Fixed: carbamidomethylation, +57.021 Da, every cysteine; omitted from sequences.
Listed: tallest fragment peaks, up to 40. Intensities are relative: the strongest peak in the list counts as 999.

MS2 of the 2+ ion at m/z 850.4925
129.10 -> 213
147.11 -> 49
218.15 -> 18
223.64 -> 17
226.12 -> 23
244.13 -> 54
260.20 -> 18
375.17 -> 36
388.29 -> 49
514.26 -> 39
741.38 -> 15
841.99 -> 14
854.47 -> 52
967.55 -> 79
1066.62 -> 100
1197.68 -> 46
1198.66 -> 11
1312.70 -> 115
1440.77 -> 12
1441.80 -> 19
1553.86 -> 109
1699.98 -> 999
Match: IREDVGAIIVMDKIK
ID confidence: near certain
Mods: none
Elemental formula: C75H134N20O22S
Calculated monoisotopic mass: 1698.9702 Da
Matched intensity: 93%
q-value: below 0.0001
From protein: Putative Sm-like ribonucleoprotein, core (Modular protein) (NVIE_022540, A0A060HMY4)
Position in protein: 157-171
Stretches of unproven order: I1-D4, V5-A7
What each peak is:
- y1, 147.11
- y2, 260.20
- y3, 388.29
- b4, 514.26
- b7, 741.38
- b8, 854.47
- b9, 967.55
- b10, 1066.62
- b11, 1197.68
- b12, 1312.70
- b13, 1440.77
- b14, 1553.86
- y1-H2O, 129.10
- parent, 1699.98
- internal-MDK, 375.17

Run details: organism=Nitrososphaera viennensis EN76. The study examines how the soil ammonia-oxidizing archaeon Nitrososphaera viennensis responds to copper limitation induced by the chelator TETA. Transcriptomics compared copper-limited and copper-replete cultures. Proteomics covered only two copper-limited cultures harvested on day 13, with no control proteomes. The digestion used trypsin. These spectra were measured on Q Exactive Plus. Fragments with a clear isotope pattern were recalculated as singly charged ions.